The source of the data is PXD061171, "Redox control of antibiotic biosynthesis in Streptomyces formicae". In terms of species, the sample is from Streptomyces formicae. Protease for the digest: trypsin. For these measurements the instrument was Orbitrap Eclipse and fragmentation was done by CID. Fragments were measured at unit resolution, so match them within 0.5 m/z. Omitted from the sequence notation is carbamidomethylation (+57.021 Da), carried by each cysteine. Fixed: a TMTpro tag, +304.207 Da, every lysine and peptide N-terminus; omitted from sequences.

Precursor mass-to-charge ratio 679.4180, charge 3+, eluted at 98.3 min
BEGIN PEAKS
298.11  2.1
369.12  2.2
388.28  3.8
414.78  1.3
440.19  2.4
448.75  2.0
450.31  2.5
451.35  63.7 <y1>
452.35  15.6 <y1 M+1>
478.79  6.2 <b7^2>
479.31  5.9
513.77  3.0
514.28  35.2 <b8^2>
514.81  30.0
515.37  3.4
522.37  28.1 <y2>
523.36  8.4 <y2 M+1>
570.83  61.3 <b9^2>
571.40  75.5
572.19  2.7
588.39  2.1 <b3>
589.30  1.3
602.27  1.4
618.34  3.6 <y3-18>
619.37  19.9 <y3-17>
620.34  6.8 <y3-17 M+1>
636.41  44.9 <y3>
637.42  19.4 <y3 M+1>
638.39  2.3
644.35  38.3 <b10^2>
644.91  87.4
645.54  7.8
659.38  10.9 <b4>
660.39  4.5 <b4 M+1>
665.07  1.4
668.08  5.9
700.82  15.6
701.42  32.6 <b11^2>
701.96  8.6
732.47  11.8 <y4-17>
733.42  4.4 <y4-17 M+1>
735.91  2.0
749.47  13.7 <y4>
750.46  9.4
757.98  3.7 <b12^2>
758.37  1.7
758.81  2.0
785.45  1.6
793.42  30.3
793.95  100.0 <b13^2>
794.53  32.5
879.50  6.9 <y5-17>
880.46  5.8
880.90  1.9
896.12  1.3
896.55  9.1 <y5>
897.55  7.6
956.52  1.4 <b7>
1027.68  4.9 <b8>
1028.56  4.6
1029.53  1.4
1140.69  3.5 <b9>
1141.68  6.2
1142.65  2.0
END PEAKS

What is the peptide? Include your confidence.
ALVAPAEAIFLNAK [confident, 99%]